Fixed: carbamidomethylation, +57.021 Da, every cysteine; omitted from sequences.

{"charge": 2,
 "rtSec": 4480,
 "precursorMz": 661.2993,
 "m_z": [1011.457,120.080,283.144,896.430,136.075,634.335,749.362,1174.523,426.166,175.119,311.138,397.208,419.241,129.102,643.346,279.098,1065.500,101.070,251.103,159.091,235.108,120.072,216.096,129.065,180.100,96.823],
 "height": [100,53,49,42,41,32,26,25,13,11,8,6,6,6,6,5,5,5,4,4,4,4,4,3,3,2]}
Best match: FYDFDSQMIR
Probability: 0.99
Chemical formula: C60H84N14O18S
Precursor mass error: +2.4 ppm
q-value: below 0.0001
Source protein: Nuclear transport factor 2 (Ntf2) domain-containing protein (TGME49_243960, S8GF98)
Position in protein: 213-222
Protein's organism: Toxoplasma gondii
Residues the ladder does not order: S6-Q7, M8-I9
Interpreted peaks:
ion	m/z
y8	1011.457
immonium F	120.080
a2	283.144
y7	896.430
immonium Y	136.075
y5	634.335
y6	749.362
y9	1174.523
b3	426.166
y1	175.119
b2	311.138
y3	419.241
YD internal	279.098
immonium Q	101.070
YD-CO internal	251.103

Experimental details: Taxon: Toxoplasma gondii ME49. Proteins were cut into peptides with trypsin. Instrument: Orbitrap Eclipse.